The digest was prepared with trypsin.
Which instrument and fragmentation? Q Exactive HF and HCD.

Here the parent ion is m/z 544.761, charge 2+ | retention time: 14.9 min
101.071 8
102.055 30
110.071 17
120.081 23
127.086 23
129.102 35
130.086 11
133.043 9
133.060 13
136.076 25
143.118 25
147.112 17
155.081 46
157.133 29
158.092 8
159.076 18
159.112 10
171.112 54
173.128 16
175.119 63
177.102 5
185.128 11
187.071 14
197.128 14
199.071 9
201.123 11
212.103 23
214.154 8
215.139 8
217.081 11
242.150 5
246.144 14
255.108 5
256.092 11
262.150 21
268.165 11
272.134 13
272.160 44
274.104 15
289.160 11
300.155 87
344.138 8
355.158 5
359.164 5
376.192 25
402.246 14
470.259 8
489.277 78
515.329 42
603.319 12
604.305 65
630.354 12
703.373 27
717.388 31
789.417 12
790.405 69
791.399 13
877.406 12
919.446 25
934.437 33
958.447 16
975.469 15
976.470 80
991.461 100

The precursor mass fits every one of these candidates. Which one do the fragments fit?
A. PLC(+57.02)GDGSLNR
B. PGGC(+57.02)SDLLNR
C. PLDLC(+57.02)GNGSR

PGGC(+57.02)SDLLNR, labeled B.

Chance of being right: 99%
What each peak is: a2+ (127.086) | Imm-C(cam) (133.043) | b2+ (155.081) | y1-NH3+ (158.092) | y1+ (175.119) | b3+ (212.103) | y2-NH3+ (272.134) | y2+ (289.160) | y3+ (402.246) | y4+ (515.329) | y5+ (630.354) | y6+ (717.388) | y8+ (934.437) | y9+ (991.461)